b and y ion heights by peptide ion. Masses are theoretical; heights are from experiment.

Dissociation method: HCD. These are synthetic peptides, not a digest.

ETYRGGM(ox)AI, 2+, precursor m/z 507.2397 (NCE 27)
882.3774 | 999 <b8>
203.1390 | 911 <y2>
132.1019 | 896 <y1>
811.3403 | 852 <b7>
783.3818 | 602 <y7>
406.1738 | 338 <b7++>
441.6924 | 176 <b8++>
550.2620 | 147 <b4>
231.0975 | 132 <b2>
620.3185 | 132 <y6>
664.3049 | 118 <b6>
884.4294 | 103 <y8>
350.1744 | 59 <y3>
464.2173 | 44 <y5>
607.2834 | 15 <b5>

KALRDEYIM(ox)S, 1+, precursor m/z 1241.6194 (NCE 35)
713.3940 | 999 <b6>
584.3515 | 859 <b5>
469.3245 | 679 <b4>
989.5414 | 360 <b8>
876.4574 | 270 <b7>
1136.5769 | 180 <b9>
313.2234 | 90 <b3>

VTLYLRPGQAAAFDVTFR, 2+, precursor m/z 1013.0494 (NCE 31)
522.3035 | 999 <y4>
1279.6429 | 714 <y12>
1503.7954 | 714 <b14>
175.1190 | 285 <y1>
746.4559 | 285 <b6>

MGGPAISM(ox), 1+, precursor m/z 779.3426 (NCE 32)
414.1806 | 999 <b5>
253.0853 | 380 <y2>
527.2646 | 370 <b6>
534.2592 | 270 <y5>
366.1693 | 210 <y3>
166.0532 | 160 <y1>
591.2807 | 110 <y6>
246.0907 | 90 <b3>
343.1435 | 70 <b4>
614.2966 | 40 <b7>
648.3021 | 40 <y7>

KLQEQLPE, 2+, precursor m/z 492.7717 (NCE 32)
245.1132 | 999 <y2>
740.4301 | 210 <b6>
627.3461 | 110 <b5>
358.1973 | 30 <y3>
370.2449 | 30 <b3>
242.1863 | 20 <b2>
148.0604 | 10 <y1>
314.1767 | 10 <b5++>

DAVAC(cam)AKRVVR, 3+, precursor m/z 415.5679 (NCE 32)
480.2820 | 999 <y8++>
529.8162 | 669 <y9++>
187.0713 | 260 <b2>
444.7635 | 210 <y7++>
175.1190 | 110 <y1>
364.7481 | 50 <y6++>
565.3348 | 40 <y10++>
286.1397 | 20 <b3>
373.2558 | 10 <y3>